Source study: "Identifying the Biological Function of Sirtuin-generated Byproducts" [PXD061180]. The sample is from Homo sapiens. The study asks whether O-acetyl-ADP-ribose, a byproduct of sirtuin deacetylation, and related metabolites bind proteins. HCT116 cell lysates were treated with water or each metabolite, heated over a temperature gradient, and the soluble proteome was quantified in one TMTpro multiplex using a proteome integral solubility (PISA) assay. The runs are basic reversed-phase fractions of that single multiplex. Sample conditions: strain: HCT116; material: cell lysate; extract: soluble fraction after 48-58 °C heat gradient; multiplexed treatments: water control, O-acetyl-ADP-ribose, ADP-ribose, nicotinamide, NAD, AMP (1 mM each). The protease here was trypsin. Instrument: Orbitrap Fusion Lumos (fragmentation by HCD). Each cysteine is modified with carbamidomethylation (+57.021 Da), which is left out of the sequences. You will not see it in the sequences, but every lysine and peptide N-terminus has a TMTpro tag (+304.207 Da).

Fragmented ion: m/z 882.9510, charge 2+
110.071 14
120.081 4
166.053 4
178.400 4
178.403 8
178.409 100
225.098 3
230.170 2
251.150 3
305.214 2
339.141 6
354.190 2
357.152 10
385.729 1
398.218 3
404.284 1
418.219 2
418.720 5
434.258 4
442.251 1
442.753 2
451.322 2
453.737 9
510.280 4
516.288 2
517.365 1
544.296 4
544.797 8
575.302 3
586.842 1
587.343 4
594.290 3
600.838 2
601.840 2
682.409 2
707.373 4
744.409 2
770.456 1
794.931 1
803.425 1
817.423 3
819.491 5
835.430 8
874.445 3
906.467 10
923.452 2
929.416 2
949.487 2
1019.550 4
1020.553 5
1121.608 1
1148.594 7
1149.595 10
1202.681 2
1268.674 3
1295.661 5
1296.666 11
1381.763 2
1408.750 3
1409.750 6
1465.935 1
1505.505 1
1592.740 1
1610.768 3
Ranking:
  ECLQALEFLHSN (99%)
Elemental formula: C71[13C]7H122N18[15N]2O24S
Error: +2.1 ppm
Share of listed intensity explained: 31%
Bonds covered: 9 of 11
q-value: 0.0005
Precursor neutral mass: 1763.887 Da
Cleavage: one end was not made by the enzyme
Order not shown by the fragments: H10-N12
Assigned peaks:
110.071 14 immonium H
120.081 4 immonium F
166.053 4 unknown
178.400 4 unknown
178.403 8 unknown
178.409 100 unknown
225.098 3 unknown
230.170 2 unknown
251.150 3 unknown
305.214 2 whole tag
339.141 6 y3-18
354.190 2 unknown
357.152 10 y3
385.729 1 unknown
398.218 3 internal FLH
404.284 1 unknown
418.219 2 unknown
418.720 5 unknown
434.258 4 b1
442.251 1 unknown
442.753 2 unknown
451.322 2 unknown
453.737 9 unknown
510.280 4 unknown
516.288 2 unknown
517.365 1 unknown
544.296 4 unknown
544.797 8 unknown
575.302 3 unknown
586.842 1 unknown
587.343 4 unknown
594.290 3 b2
600.838 2 unknown
601.840 2 unknown
682.409 2 unknown
707.373 4 b3
744.409 2 unknown
770.456 1 unknown
794.931 1 unknown
803.425 1 unknown
817.423 3 b4-18
819.491 5 unknown
835.430 8 b4
874.445 3 unknown
906.467 10 b5
923.452 2 unknown
929.416 2 unknown
949.487 2 unknown
1019.550 4 b6
1020.553 5 b6 isotope
1121.608 1 unknown
1148.594 7 b7
1149.595 10 b7 isotope
1202.681 2 unknown
1268.674 3 unknown
1295.661 5 b8
1296.666 11 unknown
1381.763 2 unknown
1408.750 3 b9
1409.750 6 unknown
1465.935 1 unknown
1505.505 1 unknown
1592.740 1 unknown
1610.768 3 unknown